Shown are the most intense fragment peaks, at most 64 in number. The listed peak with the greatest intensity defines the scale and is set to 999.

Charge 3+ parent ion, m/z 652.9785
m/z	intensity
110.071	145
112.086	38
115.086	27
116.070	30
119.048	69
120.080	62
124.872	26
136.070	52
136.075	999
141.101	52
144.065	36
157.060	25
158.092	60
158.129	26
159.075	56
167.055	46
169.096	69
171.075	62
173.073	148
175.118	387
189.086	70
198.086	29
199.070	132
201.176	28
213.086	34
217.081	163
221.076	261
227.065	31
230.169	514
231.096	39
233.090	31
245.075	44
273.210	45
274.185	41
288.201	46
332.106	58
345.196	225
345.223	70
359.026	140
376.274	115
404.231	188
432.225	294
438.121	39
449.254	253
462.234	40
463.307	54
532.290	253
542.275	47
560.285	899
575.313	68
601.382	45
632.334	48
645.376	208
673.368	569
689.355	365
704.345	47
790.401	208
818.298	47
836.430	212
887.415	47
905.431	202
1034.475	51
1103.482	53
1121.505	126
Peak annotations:
* 175.118 = y1
* 274.185 = y2
* 345.223 = y3
* 575.313 = y5
* 632.334 = y6
* 689.355 = y7
* 790.401 = y8
* 905.431 = y9
* 1034.475 = y10
* 1121.505 = y11
* 345.196 = b1
* 432.225 = b2
* 560.285 = b3
* 673.368 = b4
* 836.430 = b5
* 158.092 = y1-NH3
* 887.415 = y9-H2O
* 1103.482 = y11-H2O
* 542.275 = b3-H2O
* 404.231 = a2
* 532.290 = a3
* 645.376 = a4
* 159.075 = internal-TG
* 189.086 = internal-SE-CO
* 199.070 = internal-SE-H2O
* 213.086 = internal-TE-H2O
* 217.081 = internal-SE
* 227.065 = internal-ED-H2O
* 231.096 = internal-TE
* 245.075 = internal-ED
* 332.106 = internal-SED
* 112.086 = imm R-NH3
* 136.075 = imm Y
* 230.169 = cleaved tag
Suggested sequence: [+229.1629]-DSQIYSEDTGGTEAVR (confident)
PTMs: a TMT 6/10/11-plex tag on the N-terminus
Formula: C78[13C]4H130N21[15N]O33
Mass error: -7.1 ppm
Cleavages seen: 14 of 15
Protein match: Non-lysosomal glucosylceramidase (Gba2, Q5M868)
Protein positions: 17-32
Species: Rattus norvegicus
Precursor neutral mass: 1955.914 Da
Order not fixed by the main ion series: T12-E13

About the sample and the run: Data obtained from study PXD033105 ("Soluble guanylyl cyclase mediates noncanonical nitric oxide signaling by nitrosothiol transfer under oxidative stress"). Species in the dataset: Mus musculus and Rattus norvegicus. Peptides were produced with trypsin as the protease. The mass spectrometer used for acquisition was Q Exactive HF.